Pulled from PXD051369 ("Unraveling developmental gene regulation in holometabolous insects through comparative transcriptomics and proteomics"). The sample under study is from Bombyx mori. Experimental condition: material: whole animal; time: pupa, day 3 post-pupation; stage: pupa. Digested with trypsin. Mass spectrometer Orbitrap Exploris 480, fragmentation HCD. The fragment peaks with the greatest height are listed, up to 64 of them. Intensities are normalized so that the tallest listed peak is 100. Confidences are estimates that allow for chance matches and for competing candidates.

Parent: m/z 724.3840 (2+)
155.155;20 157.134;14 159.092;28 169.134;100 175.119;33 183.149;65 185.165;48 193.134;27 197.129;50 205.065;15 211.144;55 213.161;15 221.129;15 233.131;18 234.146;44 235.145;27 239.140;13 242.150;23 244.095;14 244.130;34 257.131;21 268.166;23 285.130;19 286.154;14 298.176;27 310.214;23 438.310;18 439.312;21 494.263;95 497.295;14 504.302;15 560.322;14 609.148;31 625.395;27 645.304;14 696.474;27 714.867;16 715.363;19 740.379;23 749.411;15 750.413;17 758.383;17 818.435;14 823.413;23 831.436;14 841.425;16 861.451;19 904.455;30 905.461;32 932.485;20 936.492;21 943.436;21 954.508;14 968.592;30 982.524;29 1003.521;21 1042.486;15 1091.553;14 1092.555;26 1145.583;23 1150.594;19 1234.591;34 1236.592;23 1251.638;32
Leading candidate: PVTFATHSIPYSK
Assignment confidence: 99%
Modified residues: none | Error: +1.9 ppm | Matched intensity: 30% | Bond coverage: 8 of 12 | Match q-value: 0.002 | Protein match: Putative cuticle protein (BmorCPFL2, C0H6C5) | Protein positions: 139-151 | Taxon: Bombyx mori | Observed mass: 1446.753 Da | Cleavage: one end was not made by the enzyme
Labelled peaks:
169.134,a2
197.129,b2
234.146,y2
298.176,b3
494.263,y4
823.413,b8-H2O
831.436,y7
841.425,b8
932.485,y8
936.492,b9-H2O
954.508,b9
1003.521,y9
1150.594,y10
1251.638,y11